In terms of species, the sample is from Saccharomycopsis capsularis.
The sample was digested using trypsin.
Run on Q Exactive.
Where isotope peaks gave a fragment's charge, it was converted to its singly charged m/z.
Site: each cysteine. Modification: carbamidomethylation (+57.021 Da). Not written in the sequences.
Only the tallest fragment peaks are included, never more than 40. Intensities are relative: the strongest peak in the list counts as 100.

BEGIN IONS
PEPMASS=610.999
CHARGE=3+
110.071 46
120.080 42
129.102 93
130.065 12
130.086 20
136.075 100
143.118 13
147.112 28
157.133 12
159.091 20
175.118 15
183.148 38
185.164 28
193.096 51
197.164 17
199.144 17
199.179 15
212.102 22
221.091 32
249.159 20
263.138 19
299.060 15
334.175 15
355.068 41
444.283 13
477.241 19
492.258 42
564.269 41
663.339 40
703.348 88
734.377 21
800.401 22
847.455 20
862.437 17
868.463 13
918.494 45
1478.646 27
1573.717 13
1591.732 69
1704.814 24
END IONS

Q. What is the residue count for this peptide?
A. It has 19 residues.

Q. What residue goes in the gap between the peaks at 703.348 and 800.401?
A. Here the gap is 97.053, a match for proline (P) with its residue mass of 97.053.

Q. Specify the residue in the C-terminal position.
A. R (arginine).

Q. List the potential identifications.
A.
- HSGPLPNPIALAVSSGASR, probability 99%

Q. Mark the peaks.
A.
* 110.071 = imm. H
* 175.118 = y_1
* 477.241 = y_5
* 492.258 = b_5
* 564.269 = y_6
* 663.339 = y_7
* 703.348 = b_7
* 734.377 = y_8
* 800.401 = b_8
* 847.455 = y_9
* 918.494 = y_10

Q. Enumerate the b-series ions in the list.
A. b5, b7 and b8.

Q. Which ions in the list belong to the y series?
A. y1, y5, y6, y7, y8, y9 and y10.

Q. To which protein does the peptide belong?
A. Mrn1 protein (DASC09_054870, A0AAV5QTA2, Saccharomycopsis crataegensis), residues 496 to 514.